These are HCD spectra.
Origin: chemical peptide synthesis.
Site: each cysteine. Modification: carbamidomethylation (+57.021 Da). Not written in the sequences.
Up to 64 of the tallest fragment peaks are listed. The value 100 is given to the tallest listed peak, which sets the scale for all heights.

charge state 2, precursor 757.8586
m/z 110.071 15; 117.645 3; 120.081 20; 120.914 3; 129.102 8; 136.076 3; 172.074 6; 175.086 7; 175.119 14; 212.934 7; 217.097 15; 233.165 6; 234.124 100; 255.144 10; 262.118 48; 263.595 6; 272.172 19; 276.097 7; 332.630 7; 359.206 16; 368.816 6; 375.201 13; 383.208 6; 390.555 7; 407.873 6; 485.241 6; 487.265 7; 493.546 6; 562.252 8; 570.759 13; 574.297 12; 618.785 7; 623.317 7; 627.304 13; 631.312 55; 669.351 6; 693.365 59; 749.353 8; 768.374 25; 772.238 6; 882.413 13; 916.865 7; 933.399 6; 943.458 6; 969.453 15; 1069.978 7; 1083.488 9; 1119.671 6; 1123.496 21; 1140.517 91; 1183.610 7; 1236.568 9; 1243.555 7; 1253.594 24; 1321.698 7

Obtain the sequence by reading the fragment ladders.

Precursor m/z 757.8586, charge 2+, neutral mass 1513.703 Da.

y ladder, starting at 19.018 for water plus a proton, read from the C-terminus:
y1 175.119: +156.101 = R
y2 272.172: +97.053 = P
y3 359.206: +87.034 = S
y4 487.265: +128.059 = Q
y5 574.297: +87.032 = S
y6 631.312: +57.015 = G
y7 768.374: +137.062 = H
y8 882.413: +114.039 = N
y9 969.453: +87.040 = S
y10 1083.488: +114.035 = N
y11 1140.517: +57.029 = G
y12 1253.594: +113.077 = L/I
From: last y ion; to: whole peptide (MH+); difference: 261.12 = a gap that may be F + N (this step gives no order)

b-ion series, N-terminus onward, starting at 1.007 (a proton):
b2 262.118: +261.111 = a gap that may be F + N (this step gives no order)
b3 375.201: +113.083 = L/I
b ion 1243.555: +868.354 = unidentified residues
From: last b ion; to: whole peptide (MH+ - H2O); difference: 253.14 = a gap that may be P + R (this step gives no order)

Sequence with mass gaps: [gap 261.111]LGNSNHGSQSPR. I and L are not distinguished.

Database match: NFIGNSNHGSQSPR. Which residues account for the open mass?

261.111 Da is NF, whose residues add up to 261.111.
The whole peptide comes to 1513.702 Da, against 1513.703 measured.

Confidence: confident
Peak assignments: 110.071 H immonium, 120.081 F immonium, 175.119 y1, 234.124 a2, 255.144 y2-NH3, 262.118 b2, 272.172 y2, 359.206 y3, 375.201 b3, 487.265 y4, 562.252 y11-NH3(2+), 570.759 y11(2+), 574.297 y5, 618.785 y12-NH3(2+), 627.304 y12(2+), 631.312 y6, 749.353 precursor-NH3(2+), 768.374 y7, 882.413 y8, 969.453 y9, 1083.488 y10, 1123.496 y11-NH3, 1140.517 y11, 1236.568 y12-NH3, 1243.555 b12, 1253.594 y12